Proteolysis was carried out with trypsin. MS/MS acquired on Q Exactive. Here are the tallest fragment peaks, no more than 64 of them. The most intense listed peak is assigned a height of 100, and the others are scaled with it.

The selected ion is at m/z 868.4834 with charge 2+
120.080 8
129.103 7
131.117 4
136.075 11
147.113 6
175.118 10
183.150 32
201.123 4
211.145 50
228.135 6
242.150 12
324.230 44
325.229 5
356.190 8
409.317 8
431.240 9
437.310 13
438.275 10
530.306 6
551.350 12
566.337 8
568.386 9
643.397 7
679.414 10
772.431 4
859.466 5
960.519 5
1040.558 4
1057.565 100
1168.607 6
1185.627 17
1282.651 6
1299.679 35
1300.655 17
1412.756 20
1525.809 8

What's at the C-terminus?
Arginine (R).

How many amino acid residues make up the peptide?
Peptide length = 16 residues.

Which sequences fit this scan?
LPILNQPTSEIVANAR
How sure: 0.99

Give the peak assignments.
1057.565,y10
211.145,b2
324.230,b3
1299.679,y12
183.150,a2
1412.756,y13
1185.627,y11
437.310,b4
551.350,b5
175.118,y1
679.414,b6
438.275,internal PILN
431.240,y4
409.317,a4
1525.809,y14
643.397,y6
1168.607,y11-NH3
530.306,y5
1282.651,y12-NH3
228.135,internal LN
960.519,y9
859.466,y8
772.431,y7